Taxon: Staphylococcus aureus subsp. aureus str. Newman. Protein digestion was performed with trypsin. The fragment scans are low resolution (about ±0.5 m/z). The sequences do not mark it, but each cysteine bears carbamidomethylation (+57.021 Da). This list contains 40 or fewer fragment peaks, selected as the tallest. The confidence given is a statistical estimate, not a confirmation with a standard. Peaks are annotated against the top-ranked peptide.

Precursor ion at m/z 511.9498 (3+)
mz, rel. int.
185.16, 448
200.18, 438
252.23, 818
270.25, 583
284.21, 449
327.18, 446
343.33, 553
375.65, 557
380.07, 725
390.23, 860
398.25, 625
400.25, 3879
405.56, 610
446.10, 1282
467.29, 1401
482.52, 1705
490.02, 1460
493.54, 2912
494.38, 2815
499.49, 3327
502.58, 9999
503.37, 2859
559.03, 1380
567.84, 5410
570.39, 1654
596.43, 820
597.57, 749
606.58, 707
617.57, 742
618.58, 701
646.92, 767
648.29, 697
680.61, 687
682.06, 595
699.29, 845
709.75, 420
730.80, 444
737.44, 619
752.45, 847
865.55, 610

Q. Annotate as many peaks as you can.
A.
185.16 y1
327.18 b6^2
343.33 y3
400.25 y4
467.29 b4
499.49 y5
559.03 b11-H2O^2
567.84 b11^2
570.39 y6
596.43 b5 or b12^2
646.92 b13^2
752.45 b7
865.55 b8

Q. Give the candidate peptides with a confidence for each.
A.
1. EK(+8.01)SNEGVIVAVGTGR(+10.01)	99%

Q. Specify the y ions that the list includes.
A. y1, y3, y4, y5 and y6.

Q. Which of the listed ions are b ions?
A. b4, b6, b7, b8, b11 and b13.